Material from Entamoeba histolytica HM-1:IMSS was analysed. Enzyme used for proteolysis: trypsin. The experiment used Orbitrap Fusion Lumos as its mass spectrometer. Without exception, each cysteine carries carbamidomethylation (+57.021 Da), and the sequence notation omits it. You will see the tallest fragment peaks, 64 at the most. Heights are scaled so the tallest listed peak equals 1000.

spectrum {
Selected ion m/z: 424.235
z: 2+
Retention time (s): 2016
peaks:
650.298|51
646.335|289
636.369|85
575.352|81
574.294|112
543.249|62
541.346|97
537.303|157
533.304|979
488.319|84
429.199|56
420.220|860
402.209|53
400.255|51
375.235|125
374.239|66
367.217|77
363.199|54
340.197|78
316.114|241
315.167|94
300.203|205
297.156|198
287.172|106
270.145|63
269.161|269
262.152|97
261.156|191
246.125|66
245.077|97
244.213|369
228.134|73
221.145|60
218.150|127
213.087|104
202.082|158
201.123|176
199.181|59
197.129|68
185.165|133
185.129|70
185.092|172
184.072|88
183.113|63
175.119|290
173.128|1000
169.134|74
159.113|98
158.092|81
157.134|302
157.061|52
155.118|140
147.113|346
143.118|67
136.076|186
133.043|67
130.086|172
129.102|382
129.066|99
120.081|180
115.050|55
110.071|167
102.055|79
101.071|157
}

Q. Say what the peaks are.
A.
mz,ion
175.119,y_1 +R
262.152,y_2 +S
363.199,y_3 +T
420.220,y_4 +G
533.304,y_5 +L
367.217,y_7++ +SI
115.050,b_2 +GG
202.082,b_3 +S
315.167,b_4 +I
158.092,y_1-NH3
402.209,y_4-H2O
184.072,b_3-H2O
297.156,b_4-H2O
287.172,a_4

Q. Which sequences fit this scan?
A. GGSILGTSR
Confidence in the match: high

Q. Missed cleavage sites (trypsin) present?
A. Count: 0.